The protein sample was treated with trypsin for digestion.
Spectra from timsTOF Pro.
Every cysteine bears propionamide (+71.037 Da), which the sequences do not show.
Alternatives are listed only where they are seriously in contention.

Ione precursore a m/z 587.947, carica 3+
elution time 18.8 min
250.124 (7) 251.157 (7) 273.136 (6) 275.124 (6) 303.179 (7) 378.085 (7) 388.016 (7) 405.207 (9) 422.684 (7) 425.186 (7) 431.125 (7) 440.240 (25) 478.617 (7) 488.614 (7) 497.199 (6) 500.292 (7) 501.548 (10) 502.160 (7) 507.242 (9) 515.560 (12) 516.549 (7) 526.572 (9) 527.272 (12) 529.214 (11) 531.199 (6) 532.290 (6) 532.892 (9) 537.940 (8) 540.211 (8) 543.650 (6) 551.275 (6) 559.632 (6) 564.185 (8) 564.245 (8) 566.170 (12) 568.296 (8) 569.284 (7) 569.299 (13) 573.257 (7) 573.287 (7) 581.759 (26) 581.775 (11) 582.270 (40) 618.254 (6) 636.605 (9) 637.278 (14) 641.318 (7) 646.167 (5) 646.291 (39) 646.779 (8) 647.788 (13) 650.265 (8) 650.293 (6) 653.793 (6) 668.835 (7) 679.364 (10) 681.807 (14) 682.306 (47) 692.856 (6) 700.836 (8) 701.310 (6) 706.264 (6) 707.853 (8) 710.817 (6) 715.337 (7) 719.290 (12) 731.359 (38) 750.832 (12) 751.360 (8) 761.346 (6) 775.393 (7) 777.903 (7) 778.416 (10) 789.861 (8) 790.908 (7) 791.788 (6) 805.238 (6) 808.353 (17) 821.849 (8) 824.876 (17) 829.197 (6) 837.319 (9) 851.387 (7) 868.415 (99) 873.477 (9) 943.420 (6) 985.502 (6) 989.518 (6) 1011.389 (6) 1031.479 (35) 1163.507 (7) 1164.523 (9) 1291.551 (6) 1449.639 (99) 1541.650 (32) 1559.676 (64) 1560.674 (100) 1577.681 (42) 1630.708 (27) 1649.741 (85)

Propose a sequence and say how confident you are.
LAQSAEMYHYQHQR 99%

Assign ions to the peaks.
y12-NH3 (1560.674), y6 (868.415), y11 (1449.639), y12-H2O (1559.676), y12 (1577.681), prec-NH3+++ (582.270), y9++ (646.291), y5 (731.359), b9 (1031.479), y13-H2O (1630.708), y8++ (581.759), y3 (440.240), y13++ (824.876), y10++ (681.807), y9-H2O++ (637.278), y12+++ (526.572), y4 (568.296), y2 (303.179), y8-NH3++ (573.257), y6-NH3 (851.387), y4-NH3 (551.275), y9 (1291.551)